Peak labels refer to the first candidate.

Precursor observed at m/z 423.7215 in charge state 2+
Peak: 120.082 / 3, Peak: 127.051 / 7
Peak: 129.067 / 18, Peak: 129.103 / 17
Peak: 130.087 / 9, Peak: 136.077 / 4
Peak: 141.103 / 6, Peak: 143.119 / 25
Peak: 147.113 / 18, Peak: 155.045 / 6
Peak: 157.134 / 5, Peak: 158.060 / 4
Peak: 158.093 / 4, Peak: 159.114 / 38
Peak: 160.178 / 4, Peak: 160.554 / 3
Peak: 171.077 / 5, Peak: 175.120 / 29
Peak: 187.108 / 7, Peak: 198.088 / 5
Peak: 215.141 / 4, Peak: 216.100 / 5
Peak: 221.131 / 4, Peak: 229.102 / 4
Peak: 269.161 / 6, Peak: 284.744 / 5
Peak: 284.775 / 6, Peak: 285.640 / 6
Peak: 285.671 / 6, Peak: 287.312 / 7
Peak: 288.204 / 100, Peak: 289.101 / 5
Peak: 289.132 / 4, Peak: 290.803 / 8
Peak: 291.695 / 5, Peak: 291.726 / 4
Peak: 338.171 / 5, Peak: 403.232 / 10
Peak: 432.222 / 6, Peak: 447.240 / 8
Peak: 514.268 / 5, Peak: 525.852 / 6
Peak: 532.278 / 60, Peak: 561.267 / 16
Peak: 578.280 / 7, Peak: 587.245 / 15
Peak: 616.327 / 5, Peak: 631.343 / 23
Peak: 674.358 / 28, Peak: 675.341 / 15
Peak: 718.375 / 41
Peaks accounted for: 175.120 = y1 +R; 288.204 = y2 +L; 403.232 = y3 +D; 532.278 = y4 +E; 631.343 = y5 +V; 718.375 = y6 +S; 129.067 = b2 +GA; 216.100 = b3 +S; 158.093 = y1-NH3; 514.268 = y4-H2O; 198.088 = b3-H2O; 159.114 = internal-SV-CO; 187.108 = internal-SV
Peptide matches:
- GASVEDLR (confident)
Mass error: +4.9 ppm; Explained intensity: 54%; Bond coverage: 6 of 7; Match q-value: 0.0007

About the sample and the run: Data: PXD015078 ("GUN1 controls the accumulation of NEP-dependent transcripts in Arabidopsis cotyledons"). The sample originates from Arabidopsis thaliana. Recorded for this sample: strain: Col-0; genotype: wild type; material: seedlings (cotyledons); treatment: lincomycin; time: 6 days after sowing; extract: soluble protein fraction. The digesting enzyme was trypsin. Spectra from Q Exactive.